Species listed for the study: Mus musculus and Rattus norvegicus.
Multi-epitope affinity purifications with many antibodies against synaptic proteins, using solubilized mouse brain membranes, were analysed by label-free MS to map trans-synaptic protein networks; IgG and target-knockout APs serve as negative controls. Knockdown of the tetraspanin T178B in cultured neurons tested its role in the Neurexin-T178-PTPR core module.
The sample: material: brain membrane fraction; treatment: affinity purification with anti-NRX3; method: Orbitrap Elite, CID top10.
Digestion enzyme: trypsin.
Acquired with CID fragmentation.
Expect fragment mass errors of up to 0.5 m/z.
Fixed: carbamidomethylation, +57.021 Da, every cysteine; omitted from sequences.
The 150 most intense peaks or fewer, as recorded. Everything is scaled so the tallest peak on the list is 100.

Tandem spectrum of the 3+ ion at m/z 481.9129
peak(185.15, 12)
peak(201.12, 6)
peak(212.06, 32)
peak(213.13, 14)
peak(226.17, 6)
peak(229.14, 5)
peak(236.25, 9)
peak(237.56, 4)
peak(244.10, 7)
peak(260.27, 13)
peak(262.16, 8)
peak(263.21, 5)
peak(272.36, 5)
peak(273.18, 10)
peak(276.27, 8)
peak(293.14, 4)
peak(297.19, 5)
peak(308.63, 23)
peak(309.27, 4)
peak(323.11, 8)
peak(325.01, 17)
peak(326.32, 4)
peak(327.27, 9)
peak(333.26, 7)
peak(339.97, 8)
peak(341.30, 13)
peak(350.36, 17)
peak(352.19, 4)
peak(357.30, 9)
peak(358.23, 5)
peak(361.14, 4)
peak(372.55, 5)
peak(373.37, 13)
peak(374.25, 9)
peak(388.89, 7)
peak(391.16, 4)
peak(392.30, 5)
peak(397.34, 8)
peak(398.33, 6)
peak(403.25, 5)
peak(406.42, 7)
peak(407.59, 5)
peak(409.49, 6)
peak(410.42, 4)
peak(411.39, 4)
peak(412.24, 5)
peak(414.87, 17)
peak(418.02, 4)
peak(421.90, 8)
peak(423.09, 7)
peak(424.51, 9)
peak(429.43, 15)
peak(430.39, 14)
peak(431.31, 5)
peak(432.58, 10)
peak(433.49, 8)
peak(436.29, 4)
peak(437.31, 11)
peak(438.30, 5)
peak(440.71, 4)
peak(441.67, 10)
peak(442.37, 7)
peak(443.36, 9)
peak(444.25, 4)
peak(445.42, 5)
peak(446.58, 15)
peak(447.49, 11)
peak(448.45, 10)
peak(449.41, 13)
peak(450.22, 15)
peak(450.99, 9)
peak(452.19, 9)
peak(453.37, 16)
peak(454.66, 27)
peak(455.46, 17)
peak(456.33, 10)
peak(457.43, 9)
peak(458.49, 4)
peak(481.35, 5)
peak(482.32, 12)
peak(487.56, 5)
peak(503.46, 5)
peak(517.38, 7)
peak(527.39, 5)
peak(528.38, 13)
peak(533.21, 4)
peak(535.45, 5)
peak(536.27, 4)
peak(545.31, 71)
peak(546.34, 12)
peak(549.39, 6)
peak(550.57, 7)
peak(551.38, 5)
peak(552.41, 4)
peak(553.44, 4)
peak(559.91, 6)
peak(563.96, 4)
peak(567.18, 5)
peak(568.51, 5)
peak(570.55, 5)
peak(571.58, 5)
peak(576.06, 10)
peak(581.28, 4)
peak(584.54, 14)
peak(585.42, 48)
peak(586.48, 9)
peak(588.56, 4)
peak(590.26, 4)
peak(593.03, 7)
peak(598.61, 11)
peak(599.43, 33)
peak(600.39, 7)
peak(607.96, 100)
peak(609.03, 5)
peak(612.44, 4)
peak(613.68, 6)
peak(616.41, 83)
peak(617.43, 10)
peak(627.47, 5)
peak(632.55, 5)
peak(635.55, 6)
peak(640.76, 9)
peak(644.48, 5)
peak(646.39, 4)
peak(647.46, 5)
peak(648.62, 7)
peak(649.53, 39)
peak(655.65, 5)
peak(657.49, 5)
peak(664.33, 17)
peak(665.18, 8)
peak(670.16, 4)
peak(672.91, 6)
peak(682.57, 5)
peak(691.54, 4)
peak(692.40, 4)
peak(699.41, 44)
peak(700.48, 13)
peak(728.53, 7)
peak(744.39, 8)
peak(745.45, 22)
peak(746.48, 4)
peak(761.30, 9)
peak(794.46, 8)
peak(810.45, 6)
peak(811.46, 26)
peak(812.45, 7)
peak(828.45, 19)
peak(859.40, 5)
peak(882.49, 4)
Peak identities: 616.41 -> y11²⁺ or b6 | 545.31 -> b5 | 585.42 -> y5 | 699.41 -> y6 | 649.53 -> b12²⁺ | 308.63 -> b6²⁺ | 745.45 -> b7 | 828.45 -> y7 | 350.36 -> y6²⁺ | 414.87 -> y7²⁺ | 450.22 -> y8²⁺ | 373.37 -> b7²⁺ | 260.27 -> y2 | 700.48 -> y6+i | 185.15 -> a2 | 546.34 -> b5+i | 586.48 -> y5+i | 327.27 -> b3 | 859.40 -> b8 | 746.48 -> b7+i
Likeliest peptide: VLNM(ox)AAENNPNIK
Confidence: firm, 99%
Modifications: oxidation on M4; Calculated monoisotopic mass: 1442.7188 Da; Error: -1.3 ppm; Share of listed intensity explained: 31%; Cleavages seen: 7 of 12